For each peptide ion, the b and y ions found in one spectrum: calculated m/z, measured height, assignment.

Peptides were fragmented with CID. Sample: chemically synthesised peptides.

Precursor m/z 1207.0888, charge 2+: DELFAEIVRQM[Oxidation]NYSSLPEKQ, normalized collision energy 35
```text
1. 358.161: 2 b3
2. 404.214: 1 y3
3. 501.267: 77 y4
4. 505.229: 1 b4
5. 576.266: 2 b5
6. 614.351: 10 y5
7. 670.811: 1 y11++
8. 674.832: 1 b11++
9. 701.383: 8 y6
10. 705.309: 6 b6
11. 748.862: 1 y12++
12. 788.415: 18 y7
13. 798.396: 1 y13++
14. 813.385: 5 b13++
15. 818.393: 7 b7
16. 854.938: 3 y14++
17. 856.901: 2 b14++
18. 900.417: 1 b15++
19. 917.461: 6 b8
20. 919.459: 3 y15++
21. 951.478: 10 y8
22. 954.978: 4 y16++
23. 956.959: 1 b16++
24. 1005.485: 1 b17++
25. 1028.512: 6 y17++
26. 1065.521: 10 y9
27. 1070.007: 1 b18++
28. 1073.563: 24 b9
29. 1085.054: 20 y18++
30. 1134.054: 7 b19++
31. 1149.575: 56 y19++
32. 1201.621: 1 b10
33. 1212.557: 1 y10
34. 1340.615: 4 y11
35. 1348.657: 12 b11
36. 1462.699: 10 b12
37. 1496.716: 12 y12
38. 1595.785: 6 y13
39. 1625.763: 19 b13
40. 1708.869: 3 y14
41. 1712.795: 11 b14
42. 1799.827: 11 b15
43. 1837.911: 2 y15
44. 1908.948: 1 y16
45. 1912.911: 100 b16
```

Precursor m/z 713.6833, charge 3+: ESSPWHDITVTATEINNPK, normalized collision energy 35
```text
1. 217.082: 1 b2
2. 244.166: 15 y2
3. 293.171: 1 y5++
4. 358.208: 16 y3
5. 401.167: 7 b4
6. 408.217: 8 y7++
7. 420.170: 3 b7++
8. 443.735: 6 y8++
9. 472.251: 36 y4
10. 476.712: 7 b8++
11. 494.259: 12 y9++
12. 527.235: 11 b9++
13. 543.793: 10 y10++
14. 576.770: 16 b10++
15. 585.336: 100 y5
16. 587.246: 9 b5
17. 594.317: 6 y11++
18. 627.293: 42 b11++
19. 662.812: 38 b12++
20. 708.372: 2 y13++
21. 714.378: 2 y6
22. 724.305: 3 b6
23. 776.902: 5 y14++
24. 777.857: 45 b14++
25. 815.426: 77 y7
26. 834.399: 16 b15++
27. 839.332: 9 b7
28. 869.942: 31 y15++
29. 886.463: 28 y8
30. 918.468: 5 y16++
31. 952.416: 10 b8
32. 961.984: 9 y17++
33. 987.511: 32 y9
34. 996.969: 7 b18++
35. 1005.500: 5 y18++
36. 1053.464: 11 b9
37. 1086.579: 6 y10
38. 1152.532: 18 b10
39. 1187.627: 2 y11
40. 1253.580: 7 b11
41. 1300.711: 1 y12
42. 1324.617: 4 b12
43. 1425.664: 1 b13
```

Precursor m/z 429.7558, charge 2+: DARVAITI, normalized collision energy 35
```text
1. 132.102: 14 y1
2. 187.071: 7 b2
3. 233.150: 68 y2
4. 257.143: 1 b5++
5. 313.685: 1 b6++
6. 343.172: 4 b3
7. 346.234: 14 y3
8. 364.208: 37 b7++
9. 417.271: 2 y4
10. 442.241: 3 b4
11. 513.278: 21 b5
12. 516.339: 4 y5
13. 626.362: 100 b6
14. 672.440: 2 y6
15. 727.410: 75 b7
16. 743.477: 1 y7
```

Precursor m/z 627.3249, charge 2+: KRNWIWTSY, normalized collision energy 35
```text
1. 182.081: 3 y1
2. 269.113: 21 y2
3. 285.203: 3 b2
4. 293.166: 1 b4++
5. 349.708: 1 b5++
6. 370.161: 12 y3
7. 399.246: 4 b3
8. 442.748: 10 b6++
9. 493.272: 35 b7++
10. 536.788: 64 b8++
11. 556.240: 24 y4
12. 563.277: 1 y8++
13. 585.326: 16 b4
14. 669.324: 2 y5
15. 698.410: 100 b5
16. 855.404: 1 y6
17. 884.489: 73 b6
18. 969.446: 2 y7
19. 985.537: 15 b7
20. 1072.569: 2 b8
21. 1125.548: 6 y8
```

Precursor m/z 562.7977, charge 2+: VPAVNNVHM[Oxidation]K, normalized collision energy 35
```text
1. 197.128: 3 b2
2. 268.166: 6 b3
3. 294.148: 7 y2
4. 367.234: 7 b4
5. 379.684: 2 y6++
6. 416.227: 2 b8++
7. 429.219: 1 y7++
8. 431.207: 10 y3
9. 464.737: 8 y8++
10. 481.277: 21 b5
11. 489.745: 7 b9++
12. 513.263: 100 y9++
13. 530.276: 5 y4
14. 595.320: 2 b6
15. 644.318: 3 y5
16. 694.388: 8 b7
17. 758.361: 20 y6
18. 831.447: 12 b8
19. 857.430: 9 y7
20. 928.467: 13 y8
21. 978.483: 4 b9
22. 1025.520: 2 y9
```

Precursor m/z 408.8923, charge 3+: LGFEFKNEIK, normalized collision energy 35
```text
1. 147.113: 1 y1
2. 171.113: 4 b2
3. 195.123: 1 y3++
4. 252.145: 1 y4++
5. 260.197: 11 y2
6. 316.192: 1 y5++
7. 318.181: 1 b3
8. 389.727: 19 y6++
9. 447.224: 3 b4
10. 454.248: 1 y7++
11. 483.240: 6 b8++
12. 503.282: 2 y4
13. 527.782: 33 y8++
14. 556.293: 100 y9++
15. 594.292: 1 b5
16. 631.377: 1 y5
17. 722.387: 1 b6
18. 778.446: 1 y6
19. 836.430: 1 b7
20. 907.488: 1 y7
21. 965.473: 1 b8
```

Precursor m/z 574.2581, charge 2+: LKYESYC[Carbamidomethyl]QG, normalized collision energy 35
```text
1. 204.098: 18 y2
2. 242.186: 35 b2
3. 311.166: 1 b5++
4. 364.129: 73 y3
5. 405.250: 11 b3
6. 472.713: 56 b7++
7. 527.192: 52 y4
8. 534.292: 98 b4
9. 536.742: 85 b8++
10. 614.224: 79 y5
11. 621.324: 47 b5
12. 743.266: 13 y6
13. 784.388: 100 b6
14. 906.330: 98 y7
15. 944.418: 80 b7
16. 1034.425: 3 y8
```